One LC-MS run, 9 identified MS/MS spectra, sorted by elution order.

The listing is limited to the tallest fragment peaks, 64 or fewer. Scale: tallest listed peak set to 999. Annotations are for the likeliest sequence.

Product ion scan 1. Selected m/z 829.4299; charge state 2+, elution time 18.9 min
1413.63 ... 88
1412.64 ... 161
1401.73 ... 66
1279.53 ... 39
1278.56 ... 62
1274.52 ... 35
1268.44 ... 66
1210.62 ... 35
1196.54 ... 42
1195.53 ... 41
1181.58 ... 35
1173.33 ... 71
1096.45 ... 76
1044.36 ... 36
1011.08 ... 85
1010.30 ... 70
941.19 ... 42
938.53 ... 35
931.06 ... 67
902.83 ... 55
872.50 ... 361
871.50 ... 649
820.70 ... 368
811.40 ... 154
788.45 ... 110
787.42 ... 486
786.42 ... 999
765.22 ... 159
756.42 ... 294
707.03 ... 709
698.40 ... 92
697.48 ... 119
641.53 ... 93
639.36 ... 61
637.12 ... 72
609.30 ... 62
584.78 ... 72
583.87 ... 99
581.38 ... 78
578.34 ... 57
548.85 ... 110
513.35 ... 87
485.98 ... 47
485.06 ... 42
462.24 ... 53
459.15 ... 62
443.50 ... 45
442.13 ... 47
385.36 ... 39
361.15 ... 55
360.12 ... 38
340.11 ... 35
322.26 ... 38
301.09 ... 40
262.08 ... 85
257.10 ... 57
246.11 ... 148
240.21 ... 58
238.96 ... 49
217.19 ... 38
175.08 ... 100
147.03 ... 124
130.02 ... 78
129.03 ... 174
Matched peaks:
mz,ion
129.03,y1-H2O
147.03,y1
238.96,b2-H2O
240.21,b2-NH3
246.11,y2
257.10,b2
361.15,y3
385.36,b3
442.13,b4
462.24,y4
609.30,y5
707.03,b11²⁺
756.42,b12²⁺ or y12-H2O²⁺
765.22,y12²⁺
820.70,precursor-H2O²⁺
1196.54,b9
1401.73,y11
1412.64,b11
1413.63,b11+i
Proposed sequence: KQQGHRQWFTDVK 99%

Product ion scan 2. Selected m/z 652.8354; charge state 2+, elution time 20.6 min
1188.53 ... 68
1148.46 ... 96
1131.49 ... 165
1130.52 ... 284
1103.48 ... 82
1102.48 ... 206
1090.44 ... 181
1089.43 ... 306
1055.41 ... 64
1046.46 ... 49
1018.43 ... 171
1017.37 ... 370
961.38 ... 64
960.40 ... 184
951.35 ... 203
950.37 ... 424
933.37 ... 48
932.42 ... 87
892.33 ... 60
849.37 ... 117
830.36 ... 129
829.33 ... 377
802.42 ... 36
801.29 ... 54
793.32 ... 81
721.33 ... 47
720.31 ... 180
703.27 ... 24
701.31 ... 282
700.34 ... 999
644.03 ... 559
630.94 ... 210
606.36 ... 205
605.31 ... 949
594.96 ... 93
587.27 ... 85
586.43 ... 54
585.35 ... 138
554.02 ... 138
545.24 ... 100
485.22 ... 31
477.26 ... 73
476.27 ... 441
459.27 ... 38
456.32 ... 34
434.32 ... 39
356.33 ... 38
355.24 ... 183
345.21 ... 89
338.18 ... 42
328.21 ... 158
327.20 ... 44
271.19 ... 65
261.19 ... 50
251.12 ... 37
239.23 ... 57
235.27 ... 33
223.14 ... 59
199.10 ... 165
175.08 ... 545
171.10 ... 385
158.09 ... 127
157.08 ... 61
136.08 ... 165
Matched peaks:
mz,ion
157.08,y1-H2O
158.09,y1-NH3
171.10,a2
175.08,y1
199.10,b2
271.19,y2-NH3
328.21,y3-NH3
338.18,b3-NH3
345.21,y3
355.24,b3
356.33,b3+i
456.32,b4
459.27,y4-NH3
476.27,y4
477.26,y4+i
554.02,y9²⁺
585.35,b5
586.43,b5+i
587.27,y5-H2O
605.31,y5
606.36,y5+i
644.03,precursor-H2O²⁺
700.34,b6
701.31,b6+i
703.27,y6-NH3
720.31,y6
721.33,y6+i
801.29,a7
829.33,b7
830.36,b7+i
849.37,y7
932.42,y8-H2O or a8
950.37,y8
951.35,y8+i
960.40,b8
961.38,b8+i
1017.37,b9
1018.43,b9+i
1089.43,y9-NH3
1090.44,y9-NH3+i
1102.48,a10
1130.52,b10
1131.49,b10+i
1188.53,y10-NH3
Proposed sequence: VVRTEDEMGLR 99%

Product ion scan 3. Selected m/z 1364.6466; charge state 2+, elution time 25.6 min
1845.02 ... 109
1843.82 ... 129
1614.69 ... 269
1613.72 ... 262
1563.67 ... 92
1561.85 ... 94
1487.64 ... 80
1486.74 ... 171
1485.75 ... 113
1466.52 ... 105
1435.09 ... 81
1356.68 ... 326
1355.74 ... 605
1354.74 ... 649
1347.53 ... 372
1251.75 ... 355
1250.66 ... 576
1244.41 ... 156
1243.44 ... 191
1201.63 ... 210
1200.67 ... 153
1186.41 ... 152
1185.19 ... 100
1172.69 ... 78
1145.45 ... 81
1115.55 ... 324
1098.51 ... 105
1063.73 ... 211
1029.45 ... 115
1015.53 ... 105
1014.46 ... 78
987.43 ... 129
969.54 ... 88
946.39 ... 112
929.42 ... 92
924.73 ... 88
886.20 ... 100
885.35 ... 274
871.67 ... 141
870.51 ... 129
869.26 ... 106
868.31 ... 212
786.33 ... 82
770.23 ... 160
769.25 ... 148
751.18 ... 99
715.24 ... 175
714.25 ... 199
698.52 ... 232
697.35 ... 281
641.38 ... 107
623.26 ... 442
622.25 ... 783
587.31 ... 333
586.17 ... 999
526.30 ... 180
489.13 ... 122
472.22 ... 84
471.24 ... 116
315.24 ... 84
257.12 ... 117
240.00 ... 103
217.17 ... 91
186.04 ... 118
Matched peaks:
mz,ion
186.04,b2
240.00,b3-NH3
257.12,b3
471.24,y5-H2O
489.13,y5
586.17,y6
587.31,y6+i
697.35,b7-H2O or y7-NH3
714.25,y7
769.25,b8-NH3
786.33,b8
868.31,b9-NH3
869.26,b9-NH3+i
885.35,b9
886.20,b9+i
969.54,b10-NH3
1014.46,y10
1098.51,b11-NH3 or y11-NH3
1115.55,y11
1172.69,b12
1186.41,y12
1243.44,b13
1244.41,b13+i
1354.74,y14
1485.75,y15
1613.72,y17 or b17
1843.82,y19
Proposed sequence: NAASQQDAVTEGAMPAATGKDQPPSTGK 99%

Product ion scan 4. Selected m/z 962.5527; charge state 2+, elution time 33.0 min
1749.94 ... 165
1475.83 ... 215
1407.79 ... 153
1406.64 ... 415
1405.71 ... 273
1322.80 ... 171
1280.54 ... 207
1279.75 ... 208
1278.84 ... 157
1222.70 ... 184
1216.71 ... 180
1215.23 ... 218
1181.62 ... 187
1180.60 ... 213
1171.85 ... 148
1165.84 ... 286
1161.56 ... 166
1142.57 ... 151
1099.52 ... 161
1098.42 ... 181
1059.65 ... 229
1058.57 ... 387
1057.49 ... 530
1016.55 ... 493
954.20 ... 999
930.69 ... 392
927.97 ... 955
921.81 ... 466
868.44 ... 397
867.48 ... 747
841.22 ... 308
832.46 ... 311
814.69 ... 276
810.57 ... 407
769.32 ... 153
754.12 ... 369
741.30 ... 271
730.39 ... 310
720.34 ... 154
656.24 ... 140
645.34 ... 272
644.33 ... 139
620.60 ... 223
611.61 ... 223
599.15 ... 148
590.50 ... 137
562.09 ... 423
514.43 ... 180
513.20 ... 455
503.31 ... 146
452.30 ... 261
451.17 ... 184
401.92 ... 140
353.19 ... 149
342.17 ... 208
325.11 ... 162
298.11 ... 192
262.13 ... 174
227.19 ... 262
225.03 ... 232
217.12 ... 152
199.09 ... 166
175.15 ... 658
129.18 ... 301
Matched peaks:
mz,ion
175.15,y1
325.11,b3-NH3
342.17,b3
645.34,y5
867.48,b8
868.44,b8+i
1057.49,y9
1058.57,y9+i
1279.75,b12
1749.94,b16
Proposed sequence: ANRVLVVDVSPETQLKR 90%

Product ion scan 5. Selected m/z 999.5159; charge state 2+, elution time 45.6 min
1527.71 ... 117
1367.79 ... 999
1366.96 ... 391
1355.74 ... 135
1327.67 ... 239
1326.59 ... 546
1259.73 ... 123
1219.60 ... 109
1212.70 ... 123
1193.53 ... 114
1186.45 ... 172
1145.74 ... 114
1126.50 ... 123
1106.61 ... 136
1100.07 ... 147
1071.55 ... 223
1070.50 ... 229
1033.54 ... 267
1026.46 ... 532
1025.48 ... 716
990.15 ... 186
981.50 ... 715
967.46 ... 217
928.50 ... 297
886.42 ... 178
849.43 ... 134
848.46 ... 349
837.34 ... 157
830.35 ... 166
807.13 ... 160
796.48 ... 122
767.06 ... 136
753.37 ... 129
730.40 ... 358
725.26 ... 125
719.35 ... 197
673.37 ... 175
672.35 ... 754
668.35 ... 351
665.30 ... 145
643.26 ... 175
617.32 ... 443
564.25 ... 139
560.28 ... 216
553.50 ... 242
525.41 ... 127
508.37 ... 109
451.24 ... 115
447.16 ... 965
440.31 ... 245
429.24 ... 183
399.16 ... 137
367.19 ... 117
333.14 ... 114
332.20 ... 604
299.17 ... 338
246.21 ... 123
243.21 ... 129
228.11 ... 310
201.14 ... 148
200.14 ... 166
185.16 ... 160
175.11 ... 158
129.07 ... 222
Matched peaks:
mz,ion
129.07,a2
175.11,y1
643.26,b7
672.35,y6
673.37,y6+i
796.48,b9-NH3
886.42,y8
928.50,b10
1070.50,y10
1193.53,b13-H2O
1326.59,b14
1327.67,b14+i
1355.74,y13
1527.71,y15
Proposed sequence: VGTGRGDAVDIAVDPIEGTR 90%

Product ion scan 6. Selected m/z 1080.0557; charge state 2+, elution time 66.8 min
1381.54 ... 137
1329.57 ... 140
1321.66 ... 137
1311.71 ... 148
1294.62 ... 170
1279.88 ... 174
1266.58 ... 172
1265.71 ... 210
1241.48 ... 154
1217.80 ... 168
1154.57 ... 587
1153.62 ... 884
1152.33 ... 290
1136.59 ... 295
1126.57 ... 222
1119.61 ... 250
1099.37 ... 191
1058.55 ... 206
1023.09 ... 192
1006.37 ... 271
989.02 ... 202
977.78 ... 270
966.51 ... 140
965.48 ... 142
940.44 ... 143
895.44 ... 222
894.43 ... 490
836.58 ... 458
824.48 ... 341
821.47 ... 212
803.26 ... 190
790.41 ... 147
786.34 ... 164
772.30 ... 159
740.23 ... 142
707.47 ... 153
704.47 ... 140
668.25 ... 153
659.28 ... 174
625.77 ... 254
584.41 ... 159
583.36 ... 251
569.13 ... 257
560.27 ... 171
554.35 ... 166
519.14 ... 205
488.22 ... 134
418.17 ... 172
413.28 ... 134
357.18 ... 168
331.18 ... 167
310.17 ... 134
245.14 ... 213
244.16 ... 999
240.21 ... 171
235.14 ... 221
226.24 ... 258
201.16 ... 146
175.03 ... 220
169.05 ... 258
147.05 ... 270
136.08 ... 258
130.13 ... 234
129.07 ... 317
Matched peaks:
mz,ion
129.07,a1 or y1-H2O
136.08,immonium Y
147.05,y1
244.16,y2
357.18,y3
488.22,y4
583.36,b5
707.47,b13²⁺
836.58,b15²⁺
894.43,b8
895.44,b8+i
1006.37,y8
1136.59,b11-NH3
1153.62,b11
1154.57,b11+i
Proposed sequence: RLVITPVDGSDPYEEMIPK 99%

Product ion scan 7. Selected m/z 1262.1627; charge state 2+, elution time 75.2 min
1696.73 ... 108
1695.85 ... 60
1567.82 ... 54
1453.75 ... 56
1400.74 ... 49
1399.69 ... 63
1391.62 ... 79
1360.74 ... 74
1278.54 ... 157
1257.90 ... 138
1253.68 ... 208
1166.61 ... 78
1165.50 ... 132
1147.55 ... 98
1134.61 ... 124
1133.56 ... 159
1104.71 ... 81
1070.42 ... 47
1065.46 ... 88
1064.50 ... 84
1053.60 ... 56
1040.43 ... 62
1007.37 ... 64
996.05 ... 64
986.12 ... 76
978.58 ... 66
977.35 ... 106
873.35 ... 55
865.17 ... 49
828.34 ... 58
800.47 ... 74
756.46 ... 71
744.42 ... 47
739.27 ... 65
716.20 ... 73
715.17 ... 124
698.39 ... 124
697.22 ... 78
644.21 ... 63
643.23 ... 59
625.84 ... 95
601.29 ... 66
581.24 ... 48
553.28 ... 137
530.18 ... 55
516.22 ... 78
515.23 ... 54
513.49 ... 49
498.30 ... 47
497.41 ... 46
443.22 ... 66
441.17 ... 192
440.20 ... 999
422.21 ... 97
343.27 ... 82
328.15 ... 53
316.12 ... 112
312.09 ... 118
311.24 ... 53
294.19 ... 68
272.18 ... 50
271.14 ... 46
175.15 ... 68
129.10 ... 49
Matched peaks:
mz,ion
129.10,y1-H2O
316.12,b3
343.27,y3
422.21,y4-H2O
440.20,y4
441.17,y4+i
516.22,b5
553.28,y5
644.21,b6
697.22,b7-H2O
715.17,b7
716.20,b7+i
828.34,b8
1070.42,b10
1104.71,y20²⁺
1399.69,b13
1400.74,b13+i
1453.75,y13
1567.82,y14
1695.85,y15
Proposed sequence: SLDEAQAIKNTDIAEELELPPVK 99%

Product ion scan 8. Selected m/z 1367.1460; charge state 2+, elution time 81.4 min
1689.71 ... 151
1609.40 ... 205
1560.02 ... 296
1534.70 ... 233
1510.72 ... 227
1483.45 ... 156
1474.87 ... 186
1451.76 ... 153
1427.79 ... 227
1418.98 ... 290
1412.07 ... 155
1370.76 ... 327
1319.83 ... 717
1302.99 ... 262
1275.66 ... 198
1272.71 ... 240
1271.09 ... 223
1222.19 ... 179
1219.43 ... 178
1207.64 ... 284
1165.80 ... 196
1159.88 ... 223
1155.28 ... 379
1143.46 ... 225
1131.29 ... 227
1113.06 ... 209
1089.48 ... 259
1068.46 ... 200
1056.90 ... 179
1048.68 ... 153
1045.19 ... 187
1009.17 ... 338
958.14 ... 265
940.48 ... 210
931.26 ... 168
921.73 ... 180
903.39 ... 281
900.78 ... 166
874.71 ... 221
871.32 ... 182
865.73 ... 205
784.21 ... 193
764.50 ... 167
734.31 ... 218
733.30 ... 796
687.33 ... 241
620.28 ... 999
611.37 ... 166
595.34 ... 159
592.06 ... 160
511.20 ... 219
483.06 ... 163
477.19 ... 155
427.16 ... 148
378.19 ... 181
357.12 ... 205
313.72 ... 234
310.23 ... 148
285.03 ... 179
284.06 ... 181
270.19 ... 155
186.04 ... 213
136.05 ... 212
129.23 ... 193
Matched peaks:
mz,ion
129.23,y1-H2O
136.05,immonium Y
378.19,y4
483.06,b5
611.37,y6-NH3
620.28,b6
733.30,b7
734.31,b7+i
903.39,a9
931.26,y9 or b9
1222.19,b24²⁺
1272.71,b12
1427.79,b14-NH3
1689.71,y17 or b17
Proposed sequence: (pyro)-QAQDGHLPTLDLTASTGISDTSYSGSK 90%

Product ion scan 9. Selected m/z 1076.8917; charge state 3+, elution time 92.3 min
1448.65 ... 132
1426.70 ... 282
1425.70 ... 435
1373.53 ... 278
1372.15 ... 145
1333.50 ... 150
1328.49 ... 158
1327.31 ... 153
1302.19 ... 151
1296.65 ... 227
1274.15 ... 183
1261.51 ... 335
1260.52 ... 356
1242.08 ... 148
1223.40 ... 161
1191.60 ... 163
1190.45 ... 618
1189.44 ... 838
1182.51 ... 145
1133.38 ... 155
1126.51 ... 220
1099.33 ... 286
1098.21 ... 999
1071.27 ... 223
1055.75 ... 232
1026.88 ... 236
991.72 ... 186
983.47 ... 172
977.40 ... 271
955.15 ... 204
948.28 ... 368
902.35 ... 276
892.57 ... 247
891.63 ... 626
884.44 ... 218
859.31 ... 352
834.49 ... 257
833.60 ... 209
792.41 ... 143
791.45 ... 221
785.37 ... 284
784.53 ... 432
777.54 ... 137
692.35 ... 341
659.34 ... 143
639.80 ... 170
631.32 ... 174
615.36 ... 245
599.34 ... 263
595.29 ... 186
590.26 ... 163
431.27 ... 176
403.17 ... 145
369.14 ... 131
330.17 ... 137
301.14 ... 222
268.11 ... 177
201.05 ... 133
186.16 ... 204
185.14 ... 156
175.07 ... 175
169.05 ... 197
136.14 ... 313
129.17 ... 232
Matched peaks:
mz,ion
136.14,immonium Y
175.07,y1
595.29,y4
599.34,b5
692.35,y5
791.45,y6
792.41,y6+i
884.44,b8
902.35,y16²⁺
977.40,y8
983.47,b9
1126.51,b21²⁺
1189.44,y10
1190.45,y10+i
1260.52,y11
1261.51,y11+i
1296.65,b12
1373.53,y12
1425.70,b13
1426.70,b13+i
Proposed sequence: SRILEPGMVLTVEPGLYIAPDADVPEQYR 90%

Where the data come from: The digesting enzyme was trypsin. The peptide ions were fragmented by HCD; the mass spectrometer was Orbitrap Fusion. Expect fragment mass errors of up to 0.5 m/z.